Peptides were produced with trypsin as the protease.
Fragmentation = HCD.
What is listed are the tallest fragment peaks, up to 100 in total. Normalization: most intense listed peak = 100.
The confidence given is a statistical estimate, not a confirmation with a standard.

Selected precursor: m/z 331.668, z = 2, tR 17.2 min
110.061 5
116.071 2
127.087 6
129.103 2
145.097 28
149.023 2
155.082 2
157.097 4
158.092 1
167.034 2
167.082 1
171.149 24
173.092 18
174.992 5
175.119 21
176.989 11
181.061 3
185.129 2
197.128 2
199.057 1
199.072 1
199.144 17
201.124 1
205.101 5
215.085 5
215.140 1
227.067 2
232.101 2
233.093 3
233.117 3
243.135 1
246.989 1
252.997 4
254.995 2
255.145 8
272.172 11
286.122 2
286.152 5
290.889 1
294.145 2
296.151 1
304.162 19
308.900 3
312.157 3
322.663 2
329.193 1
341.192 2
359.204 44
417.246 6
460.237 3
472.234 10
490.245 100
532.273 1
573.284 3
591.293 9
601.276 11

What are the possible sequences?
ATMSPR, probability 0.99

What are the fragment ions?
- y1, 175.119
- y2, 272.172
- y3, 359.204
- y4, 490.245
- y5, 591.293
- y5++, 296.151
- b2, 173.092
- y1-NH3, 158.092
- y2-NH3, 255.145
- y3-H2O, 341.192
- y4-H2O, 472.234
- y5-H2O, 573.284
- b2-H2O, 155.082
- b3-H2O, 286.122
- a2, 145.097
- parent-H2O++, 322.663

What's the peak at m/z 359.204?
The ion y3 gives the peak at m/z 359.204; it corresponds to the last 3 residues (SPR), charge 1+.

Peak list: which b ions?
b2.

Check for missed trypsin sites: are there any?
No.

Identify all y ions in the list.
y1, y2, y3, y4 and y5.